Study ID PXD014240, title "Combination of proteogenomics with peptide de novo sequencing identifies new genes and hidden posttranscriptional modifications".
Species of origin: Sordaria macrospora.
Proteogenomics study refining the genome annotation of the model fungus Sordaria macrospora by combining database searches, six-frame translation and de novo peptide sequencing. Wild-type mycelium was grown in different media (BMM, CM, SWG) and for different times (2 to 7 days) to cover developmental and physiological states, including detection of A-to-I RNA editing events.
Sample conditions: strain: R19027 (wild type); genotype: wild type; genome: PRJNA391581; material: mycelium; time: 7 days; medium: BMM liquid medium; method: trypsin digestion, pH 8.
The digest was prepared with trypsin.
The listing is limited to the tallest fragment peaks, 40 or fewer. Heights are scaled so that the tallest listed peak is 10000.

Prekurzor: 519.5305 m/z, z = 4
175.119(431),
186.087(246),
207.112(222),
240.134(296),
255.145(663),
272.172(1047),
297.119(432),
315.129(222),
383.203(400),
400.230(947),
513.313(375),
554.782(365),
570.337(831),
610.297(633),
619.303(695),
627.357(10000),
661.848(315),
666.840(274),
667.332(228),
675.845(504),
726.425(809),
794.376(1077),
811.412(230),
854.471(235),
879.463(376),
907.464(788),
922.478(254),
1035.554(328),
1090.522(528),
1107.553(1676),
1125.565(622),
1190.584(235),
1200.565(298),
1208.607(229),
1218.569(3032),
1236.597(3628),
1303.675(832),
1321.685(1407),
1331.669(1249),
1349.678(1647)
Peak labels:
mz,ion
175.119,y(1) +R
272.172,y(2) +P
400.230,y(3) +Q
513.313,y(4) +L
570.337,y(5) +G
627.357,y(6) +G
726.425,y(7) +V
315.129,b(3) +EGQ
922.478,b(8)
1236.597,b(11) +EGQ
1349.678,b(12) +L
255.145,y(2)-NH3
383.203,y(3)-NH3
297.119,b(3)-H2O
1090.522,b(10)-H2O
1331.669,b(12)-H2O
1208.607,a(11)
1321.685,a(12)
186.087,int GQ
ID: EGQKPERPEGQLVGGLQPR (prob. 99%)
Modifications: none | Molecular formula: C88H147N29O29 | Mass error: +0.5 ppm | Bonds covered: 10 of 18 | Source protein: RNA helicase (SMACR_04342, A0A8S9A3V3) | Protein positions: 439-457 | Organism: Sordaria macrospora | Neutral mass: 2074.093 Da